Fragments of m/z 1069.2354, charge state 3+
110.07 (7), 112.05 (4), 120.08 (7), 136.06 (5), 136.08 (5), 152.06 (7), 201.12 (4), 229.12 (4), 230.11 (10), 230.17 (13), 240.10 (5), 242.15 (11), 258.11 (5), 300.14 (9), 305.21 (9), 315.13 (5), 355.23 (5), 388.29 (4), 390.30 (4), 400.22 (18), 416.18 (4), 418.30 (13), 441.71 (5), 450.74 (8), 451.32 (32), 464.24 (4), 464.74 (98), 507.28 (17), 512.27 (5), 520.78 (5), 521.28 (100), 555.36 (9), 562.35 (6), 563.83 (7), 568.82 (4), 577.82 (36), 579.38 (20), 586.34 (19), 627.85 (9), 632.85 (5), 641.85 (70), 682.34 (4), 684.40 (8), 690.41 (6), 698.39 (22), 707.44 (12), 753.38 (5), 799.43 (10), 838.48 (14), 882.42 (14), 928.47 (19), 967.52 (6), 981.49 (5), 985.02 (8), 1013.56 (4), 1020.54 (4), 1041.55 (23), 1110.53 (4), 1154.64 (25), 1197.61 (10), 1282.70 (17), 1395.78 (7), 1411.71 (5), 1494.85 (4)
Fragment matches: [(521.28, "b6^2+"), (464.74, "b5^2+"), (641.85, "b8^2+"), (577.82, "b7^2+"), (451.32, "y1"), (1154.64, "b7"), (1041.55, "b6"), (698.39, "b9^2+"), (579.38, "y2"), (928.47, "b5"), (400.22, "b4^2+"), (1282.70, "b8"), (838.48, "y4"), (418.30, "b1"), (707.44, "y3"), (242.15, "LQ internal"), (1197.61, "y7"), (799.43, "b4"), (230.11, "TQ internal"), (305.21, "intact tag"), (555.36, "b2"), (684.40, "b3"), (1395.78, "b9"), (110.07, "imm H"), (562.35, "y2-17"), (967.52, "y5"), (690.41, "y3-17"), (1411.71, "y9"), (315.13, "QAD internal"), (512.27, "b6-18^2+"), (355.23, "LLQ internal"), (632.85, "b8-18^2+"), (1013.56, "a6"), (390.30, "a1"), (229.12, "VE internal"), (1494.85, "b10"), (416.18, "TQAD internal"), (201.12, "VT internal"), (568.82, "b7-18^2+")]
Putative IDs:
1. [TMTpro]-LHEDELLQLVTQADVETEMQQK[TMTpro], 99%
Monoisotopic mass: 3204.6833 Da
Mass error: +0.3 ppm
Matched intensity: 79%
Cleavages seen: 17 of 21
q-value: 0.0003
From protein: Golgin subfamily B member 1 (GOLGB1, Q14789)
Protein's organism: Homo sapiens
Measured neutral mass: 3204.684 Da
Stretches of unproven order: T11-A13, D14-V15, E16-T17

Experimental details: This sample is of Homo sapiens origin. Proteins were cut into peptides with trypsin. Instrument: Orbitrap Exploris 480; fragmentation: HCD.